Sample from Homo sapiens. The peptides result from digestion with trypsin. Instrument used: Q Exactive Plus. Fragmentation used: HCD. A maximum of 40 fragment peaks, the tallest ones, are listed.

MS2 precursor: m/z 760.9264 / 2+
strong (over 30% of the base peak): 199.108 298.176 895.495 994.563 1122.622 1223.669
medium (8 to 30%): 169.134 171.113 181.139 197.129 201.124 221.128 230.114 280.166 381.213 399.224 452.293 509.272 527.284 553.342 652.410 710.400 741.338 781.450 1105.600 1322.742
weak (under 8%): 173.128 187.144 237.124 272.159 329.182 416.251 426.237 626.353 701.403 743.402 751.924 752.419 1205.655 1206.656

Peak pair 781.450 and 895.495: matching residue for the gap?
Peak-to-peak difference 114.045; matches asparagine (N), residue mass 114.043.

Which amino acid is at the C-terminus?
Arginine (R)

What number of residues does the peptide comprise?
It contains 14 residues.

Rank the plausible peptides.
TPVTQVNEVTGTLR[+6.0201]
P(correct): 99%

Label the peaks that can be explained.
169.134 → internal-PV-28
171.113 → a2
173.128 → internal-VT-28
181.139 → y1
197.129 → internal-PV
199.108 → b2
201.124 → internal-VT
230.114 → internal-TQ
272.159 → internal-GTL
280.166 → b3-18
298.176 → b3
329.182 → internal-VTQ
381.213 → b4-18
399.224 → b4
426.237 → internal-PVTQ
452.293 → y4
509.272 → b5-18
527.284 → b5
553.342 → y5
626.353 → b6
652.410 → y6
710.400 → y13^2+
751.924 → parent-18^2+
752.419 → parent-18^2+ M+1
781.450 → y7
895.495 → y8
994.563 → y9
1105.600 → y10-17
1122.622 → y10
1205.655 → y11-18
1206.656 → y11-18 M+1
1223.669 → y11
1322.742 → y12

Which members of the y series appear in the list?
y1, y4, y5, y6, y7, y8, y9, y10, y11, y12 and y13.

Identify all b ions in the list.
b2, b3, b4, b5 and b6.